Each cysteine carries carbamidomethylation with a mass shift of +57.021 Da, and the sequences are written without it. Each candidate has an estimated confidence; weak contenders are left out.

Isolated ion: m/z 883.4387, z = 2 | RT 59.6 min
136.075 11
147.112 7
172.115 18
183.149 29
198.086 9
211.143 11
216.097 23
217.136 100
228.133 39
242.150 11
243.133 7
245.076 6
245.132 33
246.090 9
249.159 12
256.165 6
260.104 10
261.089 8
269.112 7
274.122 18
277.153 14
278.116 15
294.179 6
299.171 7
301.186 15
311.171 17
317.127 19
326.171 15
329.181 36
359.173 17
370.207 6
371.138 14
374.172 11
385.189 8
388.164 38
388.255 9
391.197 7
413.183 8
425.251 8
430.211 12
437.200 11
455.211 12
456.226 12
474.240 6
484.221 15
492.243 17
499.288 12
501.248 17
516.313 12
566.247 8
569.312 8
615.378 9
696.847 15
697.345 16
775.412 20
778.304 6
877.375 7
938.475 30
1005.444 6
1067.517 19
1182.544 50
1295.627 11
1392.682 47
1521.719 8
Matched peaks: y1 +K = 147.112; y3 +QL = 388.255; y4 +Q = 516.313; y5 +V = 615.378; y6 +C = 775.412; y7 +Y = 938.475; y8 +E = 1067.517; y9 +D = 1182.544; y10 +I = 1295.627; y11 +P = 1392.682; y11^2 = 696.847; y12 +E = 1521.719; b2 +MI = 245.132; b3 +E = 374.172; y4-NH3 = 499.288; a2 = 217.136; int(PID) = 326.171; int(QQL) = 370.207; int(CVQ) = 388.164; int(EPID) = 455.211; int(PIDEYC) = 778.304; immonium Y = 136.075; y11^2+i = 697.345
Assignment: MIEPIDEYCVQQLK 90%
Modifications: only the fixed ones; Mass error: +11.4 ppm; Explained intensity: 48%; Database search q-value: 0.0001; Protein's organism: Homo sapiens; Precursor neutral mass: 1764.863 Da; Specificity: one end was not made by the enzyme; Residues the ladder does not order: M1-I2, Q12-L13

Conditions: Species: Homo sapiens. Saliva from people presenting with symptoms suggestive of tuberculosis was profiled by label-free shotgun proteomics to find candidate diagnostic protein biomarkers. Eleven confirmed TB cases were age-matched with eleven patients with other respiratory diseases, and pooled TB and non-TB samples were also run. Proteolysis was carried out with trypsin. Note that the data were acquired on Q Exactive with HCD fragmentation.